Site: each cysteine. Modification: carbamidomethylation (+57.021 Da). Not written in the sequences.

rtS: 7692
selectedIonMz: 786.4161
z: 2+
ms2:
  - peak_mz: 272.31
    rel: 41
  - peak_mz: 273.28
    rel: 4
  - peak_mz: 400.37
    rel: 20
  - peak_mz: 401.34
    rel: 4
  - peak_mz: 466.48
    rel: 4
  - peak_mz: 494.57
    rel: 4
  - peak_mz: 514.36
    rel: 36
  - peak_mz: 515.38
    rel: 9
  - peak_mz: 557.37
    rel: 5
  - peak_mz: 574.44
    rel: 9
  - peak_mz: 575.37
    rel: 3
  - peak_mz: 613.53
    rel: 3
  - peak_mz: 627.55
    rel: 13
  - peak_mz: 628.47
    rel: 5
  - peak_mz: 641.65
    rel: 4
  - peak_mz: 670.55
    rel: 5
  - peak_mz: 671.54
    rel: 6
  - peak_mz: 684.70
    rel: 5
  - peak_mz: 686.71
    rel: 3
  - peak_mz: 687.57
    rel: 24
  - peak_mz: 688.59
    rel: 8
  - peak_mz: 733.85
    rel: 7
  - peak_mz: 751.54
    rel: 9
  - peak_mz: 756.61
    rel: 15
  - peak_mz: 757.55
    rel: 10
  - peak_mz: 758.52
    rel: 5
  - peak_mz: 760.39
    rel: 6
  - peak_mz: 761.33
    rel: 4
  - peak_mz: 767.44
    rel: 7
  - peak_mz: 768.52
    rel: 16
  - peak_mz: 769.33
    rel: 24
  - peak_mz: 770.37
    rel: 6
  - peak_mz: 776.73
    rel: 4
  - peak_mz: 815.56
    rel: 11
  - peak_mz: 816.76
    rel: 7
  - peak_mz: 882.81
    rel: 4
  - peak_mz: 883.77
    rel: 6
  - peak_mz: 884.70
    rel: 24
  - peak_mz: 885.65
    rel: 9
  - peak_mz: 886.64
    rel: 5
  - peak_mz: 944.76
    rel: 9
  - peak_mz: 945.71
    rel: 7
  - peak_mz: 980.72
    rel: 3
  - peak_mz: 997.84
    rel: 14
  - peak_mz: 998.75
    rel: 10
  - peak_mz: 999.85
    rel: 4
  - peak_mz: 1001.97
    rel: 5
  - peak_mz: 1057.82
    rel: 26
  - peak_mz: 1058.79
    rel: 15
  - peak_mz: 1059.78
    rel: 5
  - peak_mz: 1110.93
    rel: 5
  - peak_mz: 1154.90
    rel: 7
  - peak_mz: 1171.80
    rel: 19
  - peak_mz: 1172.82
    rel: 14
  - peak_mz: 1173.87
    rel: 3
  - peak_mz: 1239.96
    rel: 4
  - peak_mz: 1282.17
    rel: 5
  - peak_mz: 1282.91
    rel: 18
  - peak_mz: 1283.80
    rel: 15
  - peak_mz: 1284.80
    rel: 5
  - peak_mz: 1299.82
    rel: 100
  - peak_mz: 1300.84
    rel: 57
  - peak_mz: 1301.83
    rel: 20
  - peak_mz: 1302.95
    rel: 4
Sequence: GFQQ[Deamidated]LLQELNQPR
How sure: 0.65
Close rivals: GFQ[Deamidated]QLLQELNQPR, 0.20
The fragments leave the site open.
Species: Homo sapiens
Measured neutral mass: 1570.818 Da
Fragment assignments for the first candidate: {"y2": 272.31, "y4": 514.36, "y7": 884.70, "y3": 400.37, "b11-H2O": 1282.91, "y6": 756.61, "y8": 997.84, "b10": 1172.82, "y5": 627.55, "y8 iso1": 998.75, "y4 iso1": 515.38, "y7 iso1": 885.65, "b6": 688.59, "b10-H2O": 1154.90, "b6-NH3": 671.54, "y9": 1110.93, "y5 iso1": 628.47, "y11 2+": 684.70, "b5-H2O": 557.37, "b6-H2O": 670.55, "y3 iso1": 401.34, "y10": 1239.96, "b10 iso1": 1173.87, "y8-NH3": 980.72}

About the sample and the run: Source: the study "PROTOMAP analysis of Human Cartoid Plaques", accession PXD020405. Sample from Homo sapiens. 100 µg protein extract separated on 10% SDS-PAGE; each lane cut into 22 bands, in-gel trypsin digestion; label-free LC-MS/MS on LTQ or LTQ Orbitrap Velos. Conditions of this sample: material: carotid atherosclerotic plaque tissue; clinical group: carotid atherosclerosis; method: SDS-PAGE in-gel tryptic digest, label-free LC-MS/MS; fraction: gel band 2. For digestion, trypsin was used. The experiment used CID for fragmentation. Fragment masses are of low resolution, good to about 0.5 m/z.